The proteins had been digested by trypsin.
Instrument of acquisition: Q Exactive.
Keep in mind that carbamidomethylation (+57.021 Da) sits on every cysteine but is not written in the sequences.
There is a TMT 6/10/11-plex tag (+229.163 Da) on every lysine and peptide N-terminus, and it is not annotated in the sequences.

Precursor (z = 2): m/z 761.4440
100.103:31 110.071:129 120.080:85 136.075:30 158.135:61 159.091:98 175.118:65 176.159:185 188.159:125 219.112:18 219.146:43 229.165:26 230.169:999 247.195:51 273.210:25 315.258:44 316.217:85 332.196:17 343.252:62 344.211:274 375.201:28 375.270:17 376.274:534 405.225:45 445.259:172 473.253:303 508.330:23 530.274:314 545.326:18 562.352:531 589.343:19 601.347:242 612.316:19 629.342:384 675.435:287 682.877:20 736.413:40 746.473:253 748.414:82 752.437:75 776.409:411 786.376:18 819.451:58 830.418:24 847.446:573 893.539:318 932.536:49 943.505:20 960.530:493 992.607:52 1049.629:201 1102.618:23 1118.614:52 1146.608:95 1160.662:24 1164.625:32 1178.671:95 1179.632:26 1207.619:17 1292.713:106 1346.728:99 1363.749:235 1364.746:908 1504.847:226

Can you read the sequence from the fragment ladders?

At charge 2+, a precursor m/z of 761.4440 gives a neutral mass of 1520.873 Da.

With water plus a proton (19.018) as the starting point, the y ladder from the C-terminus reads:
y1 376.274: +357.256 = K(+229.16)
y2 562.352: +186.078 = W
y3 675.435: +113.083 = L/I
y4 746.473: +71.038 = A
y5 893.539: +147.066 = F
y6 992.607: +99.068 = V
y7 1049.629: +57.022 = G
y8 1178.671: +129.042 = E
From: last y ion; to: whole peptide (MH+); difference: 343.21 = N with the terminal +229.16

b ions in order from the N-terminus, measured from a proton (1.007):
b1 344.211: +343.204 = N with the terminal +229.16
b2 473.253: +129.042 = E
b3 530.274: +57.021 = G
b4 629.342: +99.068 = V
b5 776.409: +147.067 = F
b6 847.446: +71.037 = A
b7 960.530: +113.084 = L/I
b8 1146.608: +186.078 = W
Whole peptide (MH+, less water) minus the last b ion: 357.26 = K(+229.16)

The peptide that matches is NEGVFALWK, with a calculated mass of 1520.876 Da. The ladders do not distinguish L from I.

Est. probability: 99%
Annotated peaks: immonium F at 120.08, immonium W at 159.09, int. FA at 219.11, cleaved tag at 230.17, a1 at 316.22, int. FAL at 332.20, b1 at 344.21, int. GVFA at 375.20, y1 at 376.27, a2 at 445.26, b2 at 473.25, b3 at 530.27, y2-NH3 at 545.33, y2 at 562.35, a4 at 601.35, b4-NH3 at 612.32, b4 at 629.34, y3 at 675.44, y4 at 746.47, a5 at 748.41, prec-H2O++ at 752.44, b5 at 776.41, a6 at 819.45, b6-NH3 at 830.42, b6 at 847.45, y5 at 893.54, a7 at 932.54, b7-NH3 at 943.51, b7 at 960.53, y6 at 992.61, y7 at 1049.63, a8 at 1118.61, b8 at 1146.61, y8-H2O at 1160.66, y8 at 1178.67